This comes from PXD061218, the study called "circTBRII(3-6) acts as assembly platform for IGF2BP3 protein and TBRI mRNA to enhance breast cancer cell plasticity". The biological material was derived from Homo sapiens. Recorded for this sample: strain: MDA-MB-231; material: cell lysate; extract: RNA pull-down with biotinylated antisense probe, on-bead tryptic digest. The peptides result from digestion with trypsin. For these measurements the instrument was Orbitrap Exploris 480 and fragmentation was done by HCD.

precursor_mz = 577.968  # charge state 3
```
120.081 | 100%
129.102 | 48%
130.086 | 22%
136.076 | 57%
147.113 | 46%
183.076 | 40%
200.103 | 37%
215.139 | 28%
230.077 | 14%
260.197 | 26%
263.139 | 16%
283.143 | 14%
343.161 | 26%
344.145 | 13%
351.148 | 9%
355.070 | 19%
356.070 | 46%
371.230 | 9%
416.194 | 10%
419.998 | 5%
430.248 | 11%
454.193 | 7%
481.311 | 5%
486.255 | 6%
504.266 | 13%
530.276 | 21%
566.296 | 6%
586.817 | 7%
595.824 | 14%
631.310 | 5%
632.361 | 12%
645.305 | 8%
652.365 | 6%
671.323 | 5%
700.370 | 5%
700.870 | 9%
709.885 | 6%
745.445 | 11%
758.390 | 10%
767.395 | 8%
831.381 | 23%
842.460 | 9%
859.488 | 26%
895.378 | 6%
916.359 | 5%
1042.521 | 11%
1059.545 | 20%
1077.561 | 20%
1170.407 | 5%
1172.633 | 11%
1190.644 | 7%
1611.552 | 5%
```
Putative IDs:
#1 AQNDLIW[+31.9898]NIKDELK | highly likely, 90%
Modified residues: dioxidation on W7 | Chemical formula: C76H122N20O26 | Calculated mass: 1730.8839 Da | Share of listed intensity explained: 54% | From protein: Poly [ADP-ribose] polymerase 1 (PARP1, P09874) | Position in protein: 240-253 | Organism: Homo sapiens | Order not shown by the fragments: A1-Q2, D11-E12
Marked peaks: 129.102 -> y1-H2O | 130.086 -> y1-NH3 | 147.113 -> y1 | 183.076 -> b2-NH3 | 200.103 -> b2 | 230.077 -> int ND | 260.197 -> y2 | 343.161 -> int NDL | 371.230 -> y3-H2O | 430.248 -> y7++ | 486.255 -> y4-H2O | 504.266 -> y4 | 530.276 -> y8-H2O++ | 586.817 -> y9-H2O++ | 595.824 -> y9++ | 632.361 -> y5 | 652.365 -> y10++ | 700.870 -> y11-H2O++ | 709.885 -> y11++ | 745.445 -> y6 | 758.390 -> y12-NH3++ | 842.460 -> y7-NH3 | 859.488 -> y7 | 1059.545 -> y8-H2O | 1077.561 -> y8 | 1172.633 -> y9-H2O | 1190.644 -> y9